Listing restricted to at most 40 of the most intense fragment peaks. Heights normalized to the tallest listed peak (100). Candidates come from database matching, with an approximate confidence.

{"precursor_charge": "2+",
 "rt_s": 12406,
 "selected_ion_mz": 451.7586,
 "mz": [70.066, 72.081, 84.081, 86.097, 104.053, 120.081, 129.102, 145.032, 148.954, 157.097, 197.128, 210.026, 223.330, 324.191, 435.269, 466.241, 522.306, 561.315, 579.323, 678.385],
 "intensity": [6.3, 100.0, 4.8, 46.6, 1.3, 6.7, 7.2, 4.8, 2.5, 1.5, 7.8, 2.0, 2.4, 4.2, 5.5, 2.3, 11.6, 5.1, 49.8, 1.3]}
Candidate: [-17.0265]-QLVGSFRI, probability 0.99
Monoisotopic mass: 901.5022 Da
Matched intensity: 90%
From protein: Methyl-accepting chemotaxis protein McpA (mcpA, Q88KP1)
Order not shown by the fragments: Q1-L2, F6-I8
Annotation:
435.27  y3
522.31  y4
579.32  y5
678.39  y6
324.19  b3
561.32  y5-H2O
197.13  a2
129.10  internal VG-CO
157.10  internal VG
72.08  imm V
86.10  imm L/I
120.08  imm F

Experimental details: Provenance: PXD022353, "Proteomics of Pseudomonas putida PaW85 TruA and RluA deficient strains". The sample analysed here came from Pseudomonas putida KT2440. Sample conditions: strain: PaW85 (KT2440 isogenic); material: whole cells; genotype: truA deletion; medium: M9 glucose + casamino acids; time: mid-log phase. The digesting enzyme was trypsin. For these measurements the instrument was LTQ Orbitrap XL.